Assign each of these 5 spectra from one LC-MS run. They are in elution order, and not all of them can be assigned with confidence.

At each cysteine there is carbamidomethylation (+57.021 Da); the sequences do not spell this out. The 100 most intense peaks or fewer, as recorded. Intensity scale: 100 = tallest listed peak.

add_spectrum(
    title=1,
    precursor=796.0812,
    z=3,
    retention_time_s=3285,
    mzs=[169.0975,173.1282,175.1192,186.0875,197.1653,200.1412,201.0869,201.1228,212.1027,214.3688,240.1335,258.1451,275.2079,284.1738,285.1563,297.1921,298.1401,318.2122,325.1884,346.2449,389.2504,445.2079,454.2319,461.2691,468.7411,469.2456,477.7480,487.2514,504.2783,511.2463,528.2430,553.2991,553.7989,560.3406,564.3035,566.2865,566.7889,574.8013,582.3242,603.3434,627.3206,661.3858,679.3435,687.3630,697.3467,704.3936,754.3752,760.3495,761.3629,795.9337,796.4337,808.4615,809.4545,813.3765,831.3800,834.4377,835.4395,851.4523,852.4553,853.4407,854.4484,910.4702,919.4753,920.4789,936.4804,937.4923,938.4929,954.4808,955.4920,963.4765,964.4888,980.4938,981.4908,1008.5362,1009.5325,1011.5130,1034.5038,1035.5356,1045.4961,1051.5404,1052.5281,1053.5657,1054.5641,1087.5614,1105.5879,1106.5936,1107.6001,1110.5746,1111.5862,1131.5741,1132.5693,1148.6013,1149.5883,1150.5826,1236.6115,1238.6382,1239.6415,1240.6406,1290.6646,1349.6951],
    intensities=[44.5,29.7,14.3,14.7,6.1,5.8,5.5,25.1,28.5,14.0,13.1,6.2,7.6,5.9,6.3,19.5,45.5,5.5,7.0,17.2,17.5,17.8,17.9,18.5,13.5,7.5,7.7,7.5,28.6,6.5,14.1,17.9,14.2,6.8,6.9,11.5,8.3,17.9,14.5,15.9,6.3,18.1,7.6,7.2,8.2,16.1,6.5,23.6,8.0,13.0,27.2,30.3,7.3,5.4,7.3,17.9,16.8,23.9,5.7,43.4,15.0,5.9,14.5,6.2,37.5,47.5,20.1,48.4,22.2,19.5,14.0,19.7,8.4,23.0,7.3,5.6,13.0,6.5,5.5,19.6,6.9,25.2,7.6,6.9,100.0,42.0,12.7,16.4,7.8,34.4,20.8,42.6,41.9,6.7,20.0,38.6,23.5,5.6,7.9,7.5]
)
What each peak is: 318.2122 -> y_2 +K[+43.0058]K, 389.2504 -> y_3 +A, 504.2783 -> y_4 +D, 603.3434 -> y_5 +V, 704.3936 -> y_6 +T, 851.4523 -> y_7 +F, 980.4938 -> y_8 +E, 1051.5404 -> y_9 +A, 1148.6013 -> y_10 +P, 574.8013 -> y_10++, 212.1027 -> b_3 +GPG, 325.1884 -> b_4 +L, 454.2319 -> b_5 +E, 582.3242 -> b_6 +K, 697.3467 -> b_7 +D, 754.3752 -> b_8 +G, 853.4407 -> b_9 +V, 954.4808 -> b_10 +T, 477.7480 -> b_10++, 1053.5657 -> b_11 +V, 1110.5746 -> b_12 +G, 1238.6382 -> b_13 +Q, 487.2514 -> y_4-NH3, 687.3630 -> y_6-NH3, 834.4377 -> y_7-NH3, 963.4765 -> y_8-NH3, 1034.5038 -> y_9-NH3, 1131.5741 -> y_10-NH3, 566.2865 -> y_10-NH3++, 564.3035 -> b_6-H2O, 679.3435 -> b_7-H2O, 936.4804 -> b_10-H2O, 468.7411 -> b_10-H2O++, 1035.5356 -> b_11-H2O, 297.1921 -> a_4, 169.0975 -> internal-PA, 173.1282 -> internal-VT-CO, 186.0875 -> internal-GQ, 201.0869 -> internal-AE, 201.1228 -> internal-VT, 240.1335 -> internal-EK-H2O, 258.1451 -> internal-EK, 285.1563 -> internal-VGQ, 298.1401 -> internal-PAE, 445.2079 -> internal-PAEF, 469.2456 -> b_10-H2O++ 13C, 566.7889 -> y_10-NH3++ 13C, 835.4395 -> y_7-NH3 13C, 852.4553 -> y_7 13C, 854.4484 -> b_9 13C, 955.4920 -> b_10 13C, 981.4908 -> y_8 13C, 1054.5641 -> b_11 13C, 1111.5862 -> b_12 13C, 1132.5693 -> y_10-NH3 13C, 1239.6415 -> b_13 13C, 1240.6406 -> b_13 13C2
Likeliest peptide: GPGLEKDGVTVGQPAEFTVDAK[+43.0058]K (0.90)
Mods: carbamylation on K22; Calculated mass: 2385.2176 Da; Intensity explained: 60%; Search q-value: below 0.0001; Order taken from the database: G1-G3, K22-K23

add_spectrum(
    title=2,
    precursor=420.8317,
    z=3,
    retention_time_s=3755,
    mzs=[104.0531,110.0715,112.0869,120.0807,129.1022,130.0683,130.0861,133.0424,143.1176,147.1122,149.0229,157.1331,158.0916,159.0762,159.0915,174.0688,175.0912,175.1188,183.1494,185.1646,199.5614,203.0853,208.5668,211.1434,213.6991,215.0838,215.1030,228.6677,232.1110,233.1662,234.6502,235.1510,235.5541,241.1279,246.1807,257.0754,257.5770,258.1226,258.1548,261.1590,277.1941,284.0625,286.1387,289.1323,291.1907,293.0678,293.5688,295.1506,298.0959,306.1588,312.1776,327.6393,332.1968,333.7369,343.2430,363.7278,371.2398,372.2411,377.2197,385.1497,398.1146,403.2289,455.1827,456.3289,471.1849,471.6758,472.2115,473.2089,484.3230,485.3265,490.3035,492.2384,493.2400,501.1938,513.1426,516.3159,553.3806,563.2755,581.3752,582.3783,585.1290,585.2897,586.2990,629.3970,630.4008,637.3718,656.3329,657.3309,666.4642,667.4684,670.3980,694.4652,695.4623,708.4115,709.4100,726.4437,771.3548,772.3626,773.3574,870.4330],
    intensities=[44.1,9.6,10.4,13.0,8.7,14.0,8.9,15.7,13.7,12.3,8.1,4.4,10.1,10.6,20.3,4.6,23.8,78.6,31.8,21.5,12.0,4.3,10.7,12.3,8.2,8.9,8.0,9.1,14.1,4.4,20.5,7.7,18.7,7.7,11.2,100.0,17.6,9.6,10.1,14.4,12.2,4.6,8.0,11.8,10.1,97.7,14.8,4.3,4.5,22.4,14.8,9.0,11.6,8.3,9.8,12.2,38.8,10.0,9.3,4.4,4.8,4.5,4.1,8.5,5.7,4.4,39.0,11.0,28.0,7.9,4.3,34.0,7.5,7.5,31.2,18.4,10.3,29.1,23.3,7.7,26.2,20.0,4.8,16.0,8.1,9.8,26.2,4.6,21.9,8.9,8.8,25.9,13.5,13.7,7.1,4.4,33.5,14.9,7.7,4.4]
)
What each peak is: 175.1188 -> y_1 +R, 306.1588 -> y_2 +M, 492.2384 -> y_3 +W, 563.2755 -> y_4 +A, 501.1938 -> y_8++, 585.1290 -> b_5, 158.0916 -> y_1-NH3, 133.0424 -> a_1, 232.1110 -> a_2, 289.1323 -> a_3, 104.0531 -> imm M, 112.0869 -> imm R-NH3, 159.0915 -> imm W, 493.2400 -> y_3 13C
Likeliest peptide: CVGDDIAWMR + a calcium ion in place of two protons (+37.947 Da) (site open) (0.90)

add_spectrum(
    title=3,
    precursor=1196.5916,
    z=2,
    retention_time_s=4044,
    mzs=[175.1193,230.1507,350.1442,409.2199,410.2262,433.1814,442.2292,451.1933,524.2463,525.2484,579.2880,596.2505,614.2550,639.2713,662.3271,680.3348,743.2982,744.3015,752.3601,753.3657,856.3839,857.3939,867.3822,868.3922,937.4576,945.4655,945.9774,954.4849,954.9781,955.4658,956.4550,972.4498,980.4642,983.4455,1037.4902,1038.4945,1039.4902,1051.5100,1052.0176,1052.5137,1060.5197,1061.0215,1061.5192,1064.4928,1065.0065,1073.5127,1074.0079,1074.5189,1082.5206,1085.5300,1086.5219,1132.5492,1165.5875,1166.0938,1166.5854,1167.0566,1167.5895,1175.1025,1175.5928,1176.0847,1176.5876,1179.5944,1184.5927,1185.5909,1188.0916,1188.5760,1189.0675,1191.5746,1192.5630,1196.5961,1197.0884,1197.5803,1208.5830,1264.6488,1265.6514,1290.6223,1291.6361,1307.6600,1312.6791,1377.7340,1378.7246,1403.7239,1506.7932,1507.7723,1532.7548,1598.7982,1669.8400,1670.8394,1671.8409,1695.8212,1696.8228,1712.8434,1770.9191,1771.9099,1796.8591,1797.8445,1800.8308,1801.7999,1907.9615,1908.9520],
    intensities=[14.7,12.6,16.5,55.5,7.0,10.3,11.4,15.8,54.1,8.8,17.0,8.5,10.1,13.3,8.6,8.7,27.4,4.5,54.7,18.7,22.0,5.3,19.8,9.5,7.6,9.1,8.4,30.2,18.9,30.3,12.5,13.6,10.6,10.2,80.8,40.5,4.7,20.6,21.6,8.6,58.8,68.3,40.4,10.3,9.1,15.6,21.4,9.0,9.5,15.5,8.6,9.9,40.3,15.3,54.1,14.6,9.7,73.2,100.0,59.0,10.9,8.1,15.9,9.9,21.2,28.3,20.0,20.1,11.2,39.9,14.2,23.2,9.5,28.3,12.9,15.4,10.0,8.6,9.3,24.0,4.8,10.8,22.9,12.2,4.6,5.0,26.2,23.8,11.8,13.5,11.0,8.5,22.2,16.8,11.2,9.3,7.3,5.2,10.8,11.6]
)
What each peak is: 175.1193 -> y_1 +R, 409.2199 -> y_3 +FS, 524.2463 -> y_4 +D, 639.2713 -> y_5 +D, 752.3601 -> y_6 +I, 867.3822 -> y_7 +D, 980.4642 -> y_8 +L, 1037.4902 -> y_9 +G, 1208.5830 -> y_10 +K[+43.0058], 1307.6600 -> y_11 +V, 1712.8434 -> y_14 +YEI, 230.1507 -> b_2 +TK, 442.2292 -> b_4 +PD, 579.2880 -> b_5 +H, 680.3348 -> b_6 +T, 972.4498 -> b_8 +YE, 1085.5300 -> b_9 +I, 1184.5927 -> b_10 +V, 1191.5746 -> y_10-NH3, 1290.6223 -> y_11-NH3, 1403.7239 -> y_12-NH3, 1532.7548 -> y_13-NH3, 1695.8212 -> y_14-NH3, 1796.8591 -> y_15-NH3, 1073.5127 -> y_18-NH3++, 662.3271 -> b_6-H2O, 1166.5854 -> b_10-H2O, 1507.7723 -> b_13-H2O, 1188.0916 -> precursor-NH3++, 1196.5961 -> precursor++, 350.1442 -> internal-PDH, 451.1933 -> internal-PDHT, 614.2550 -> internal-PDHTY, 743.2982 -> internal-PDHTYE, 410.2262 -> y_3 13C, 525.2484 -> y_4 13C, 744.3015 -> internal-PDHTYE 13C, 753.3657 -> y_6 13C, 868.3922 -> y_7 13C, 1038.4945 -> y_9 13C, 1039.4902 -> y_9 13C2, 1074.0079 -> y_18-NH3++ 13C, 1074.5189 -> y_18-NH3++ 13C2, 1167.5895 -> b_10-H2O 13C, 1185.5909 -> b_10 13C, 1197.0884 -> precursor++ 13C, 1197.5803 -> precursor++ 13C2, 1291.6361 -> y_11-NH3 13C, 1696.8228 -> y_14-NH3 13C
Likeliest peptide: TKPDHTYEIVK[+43.0058]GLDIDDFSR (0.90)
Mods: carbamylation on K11; Calculated mass: 2391.1707 Da; Intensity explained: 46%; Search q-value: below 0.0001; Order taken from the database: T1-K2, P3-D4, Y7-E8, F18-S19

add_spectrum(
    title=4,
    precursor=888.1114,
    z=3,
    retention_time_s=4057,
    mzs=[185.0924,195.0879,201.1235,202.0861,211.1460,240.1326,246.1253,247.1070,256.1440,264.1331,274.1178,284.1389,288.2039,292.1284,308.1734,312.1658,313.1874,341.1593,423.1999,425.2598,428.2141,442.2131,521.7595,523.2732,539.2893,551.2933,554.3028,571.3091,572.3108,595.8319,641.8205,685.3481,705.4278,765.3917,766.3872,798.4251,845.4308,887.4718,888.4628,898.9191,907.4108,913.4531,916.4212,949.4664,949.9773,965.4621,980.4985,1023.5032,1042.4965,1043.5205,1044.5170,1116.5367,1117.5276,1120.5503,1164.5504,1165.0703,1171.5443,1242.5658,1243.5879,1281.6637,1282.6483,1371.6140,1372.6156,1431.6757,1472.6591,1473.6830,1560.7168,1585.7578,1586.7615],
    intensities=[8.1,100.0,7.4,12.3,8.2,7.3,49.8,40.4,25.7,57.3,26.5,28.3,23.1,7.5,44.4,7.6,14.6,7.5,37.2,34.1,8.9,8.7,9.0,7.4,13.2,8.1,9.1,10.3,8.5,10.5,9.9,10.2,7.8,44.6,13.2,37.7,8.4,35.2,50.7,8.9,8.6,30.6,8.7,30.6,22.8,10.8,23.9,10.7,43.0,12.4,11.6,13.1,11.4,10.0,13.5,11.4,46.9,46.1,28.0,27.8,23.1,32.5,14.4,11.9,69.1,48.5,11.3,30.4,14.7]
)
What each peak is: 288.2039 -> y_2 +IR, 425.2598 -> y_3 +H, 554.3028 -> y_4 +E, 685.3481 -> y_5 +M, 798.4251 -> y_6 +L, 913.4531 -> y_7 +D, 1042.4965 -> y_8 +E, 521.7595 -> y_8++, 1171.5443 -> y_9 +E, 1242.5658 -> y_10 +A, 1371.6140 -> y_11 +E, 1472.6591 -> y_12 +T, 1585.7578 -> y_13 +I, 1120.5503 -> y_19++, 195.0879 -> b_2 +GH, 308.1734 -> b_3 +L, 423.1999 -> b_4 +D, 551.2933 -> b_5 +K, 765.3917 -> b_7 +VD, 949.4664 -> b_9 +PS, 539.2893 -> b_10++ +K, 595.8319 -> b_11++ +I, 845.4308 -> b_8-NH3, 980.4985 -> b_18-H2O++, 185.0924 -> internal-PS, 313.1874 -> internal-PSK, 428.2141 -> internal-DPSK, 1372.6156 -> y_11 13C, 1586.7615 -> y_13 13C
Likeliest peptide: GHLDKVDPSKITEAEEDLMEHIR (0.75)

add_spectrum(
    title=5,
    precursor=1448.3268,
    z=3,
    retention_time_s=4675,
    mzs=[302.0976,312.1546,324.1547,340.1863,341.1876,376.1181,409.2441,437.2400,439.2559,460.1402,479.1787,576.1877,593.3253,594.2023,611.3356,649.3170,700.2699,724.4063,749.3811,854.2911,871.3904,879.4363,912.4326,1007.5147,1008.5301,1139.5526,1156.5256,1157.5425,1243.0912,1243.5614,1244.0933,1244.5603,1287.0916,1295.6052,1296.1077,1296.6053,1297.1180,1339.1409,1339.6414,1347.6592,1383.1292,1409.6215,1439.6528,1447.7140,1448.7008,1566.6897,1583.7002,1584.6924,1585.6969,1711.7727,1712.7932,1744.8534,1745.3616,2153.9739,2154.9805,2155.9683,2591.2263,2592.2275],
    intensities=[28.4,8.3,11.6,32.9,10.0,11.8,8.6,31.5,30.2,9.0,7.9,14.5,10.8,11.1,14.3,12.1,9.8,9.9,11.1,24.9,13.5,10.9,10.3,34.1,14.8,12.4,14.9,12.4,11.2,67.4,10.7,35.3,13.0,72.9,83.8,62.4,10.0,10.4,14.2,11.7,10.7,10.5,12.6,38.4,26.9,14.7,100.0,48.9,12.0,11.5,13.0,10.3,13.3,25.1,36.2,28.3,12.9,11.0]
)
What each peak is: 871.3904 -> y_8, 1156.5256 -> y_11 +PST, 1243.5614 -> y_12 +S, 1583.7002 -> y_15 +PQD, 1711.7727 -> y_16 +K, 2153.9739 -> y_20, 1295.6052 -> y_24++, 1339.1409 -> y_25++ +S, 376.1181 -> b_3 +MED, 854.2911 -> b_7, 1566.6897 -> y_15-NH3, 1287.0916 -> y_24-NH3++, 302.0976 -> internal-EDG, 312.1546 -> internal-PDV, 324.1547 -> internal-PPE, 340.1863 -> internal-EPL, 437.2400 -> internal-PPEL, 439.2559 -> internal-PLEV, 479.1787 -> internal-GEYE, 649.3170 -> internal-PPELPD, 341.1876 -> internal-EPL 13C, 1244.5603 -> y_12 13C, 1296.1077 -> y_24++ 13C, 1296.6053 -> y_24++ 13C2, 1297.1180 -> y_24++ 13C3, 1339.6414 -> y_25++ 13C, 1584.6924 -> y_15 13C, 1585.6969 -> y_15 13C2, 2154.9805 -> y_20 13C, 2155.9683 -> y_20 13C2
Likeliest peptide: MEDGEYEPLEVTALSSPPELPDVMKPQDSPSTHAQEQTAS selected as M+2 (0.90)
Mods: none; Calculated mass: 4339.9624 Da; Intensity explained: 70%; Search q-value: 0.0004; Order taken from the database: M1-D3, G4-E7, P8-S15, P17-L20, P21-M24, P26-D28, P30-T32, H33-S40

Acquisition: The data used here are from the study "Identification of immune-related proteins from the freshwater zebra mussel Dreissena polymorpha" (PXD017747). The analysed material came from Dreissena polymorpha. The sample was digested using trypsin. Instrument = Q Exactive HF.